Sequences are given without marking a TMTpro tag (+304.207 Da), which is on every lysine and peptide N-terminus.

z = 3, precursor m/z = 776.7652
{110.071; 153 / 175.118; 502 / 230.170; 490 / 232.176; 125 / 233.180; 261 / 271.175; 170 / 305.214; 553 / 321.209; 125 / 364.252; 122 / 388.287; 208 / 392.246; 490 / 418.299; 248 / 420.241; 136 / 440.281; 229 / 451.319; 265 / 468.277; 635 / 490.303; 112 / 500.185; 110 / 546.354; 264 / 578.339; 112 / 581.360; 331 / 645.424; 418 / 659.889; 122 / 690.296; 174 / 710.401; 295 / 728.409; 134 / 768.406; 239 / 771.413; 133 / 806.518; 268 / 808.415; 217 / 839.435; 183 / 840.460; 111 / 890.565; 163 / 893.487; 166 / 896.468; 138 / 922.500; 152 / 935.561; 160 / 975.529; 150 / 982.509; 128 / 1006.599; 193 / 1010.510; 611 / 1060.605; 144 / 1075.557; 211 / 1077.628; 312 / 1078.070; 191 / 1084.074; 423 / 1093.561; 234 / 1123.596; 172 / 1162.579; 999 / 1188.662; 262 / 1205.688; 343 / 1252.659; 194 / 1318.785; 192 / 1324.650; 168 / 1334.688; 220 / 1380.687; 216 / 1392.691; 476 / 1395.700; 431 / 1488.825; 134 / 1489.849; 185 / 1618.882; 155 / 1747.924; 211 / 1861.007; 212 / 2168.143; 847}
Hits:
  YLEEGNIQAAEAQKR (0.99)
Modifications: only the fixed ones; Chemical formula: C89[13C]14H168N24[15N]4O32; Theoretical neutral mass: 2327.2731 Da; Precursor error: +0.3 ppm; Explained intensity: 40%; Backbone bonds with an ion: 12 of 14; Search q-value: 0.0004; Source protein: Oxysterol-binding protein (Osbpl7, A2A716); Position in protein: 762-776; Precursor neutral mass: 2327.274 Da; Stretches of unproven order: A12-K14
Peak assignments:
{110.071; 153 n/a / 175.118; 502 y1+ / 230.170; 490 n/a / 232.176; 125 n/a / 233.180; 261 n/a / 271.175; 170 n/a / 305.214; 553 whole tag / 321.209; 125 n/a / 364.252; 122 n/a / 388.287; 208 n/a / 392.246; 490 n/a / 418.299; 248 n/a / 420.241; 136 n/a / 440.281; 229 a1+ / 451.319; 265 n/a / 468.277; 635 b1+ / 490.303; 112 n/a / 500.185; 110 n/a / 546.354; 264 n/a / 578.339; 112 n/a / 581.360; 331 b2+ / 645.424; 418 n/a / 659.889; 122 y9++ / 690.296; 174 n/a / 710.401; 295 b3+ / 728.409; 134 n/a / 768.406; 239 n/a / 771.413; 133 n/a / 806.518; 268 y4+ / 808.415; 217 n/a / 839.435; 183 b4+ / 840.460; 111 n/a / 890.565; 163 n/a / 893.487; 166 n/a / 896.468; 138 b5+ / 922.500; 152 y14-NH3++ / 935.561; 160 y5+ / 975.529; 150 n/a / 982.509; 128 a6+ / 1006.599; 193 y6+ / 1010.510; 611 b6+ / 1060.605; 144 y7-NH3+ / 1075.557; 211 n/a / 1077.628; 312 y7+ / 1078.070; 191 n/a / 1084.074; 423 n/a / 1093.561; 234 n/a / 1123.596; 172 b7+ / 1162.579; 999 n/a / 1188.662; 262 y8-NH3+ / 1205.688; 343 y8+ / 1252.659; 194 n/a / 1318.785; 192 y9+ / 1324.650; 168 n/a / 1334.688; 220 n/a / 1380.687; 216 n/a / 1392.691; 476 n/a / 1395.700; 431 n/a / 1488.825; 134 n/a / 1489.849; 185 y11+ / 1618.882; 155 y12+ / 1747.924; 211 y13+ / 1861.007; 212 y14+ / 2168.143; 847 n/a}

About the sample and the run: Source species: Mus musculus. The sample: strain: C57BL/6J; genotype: wild type; mixed in run: ages 6, 15, 24 and 30 months. Enzyme used for proteolysis: trypsin. The instrument used was Orbitrap Fusion Lumos.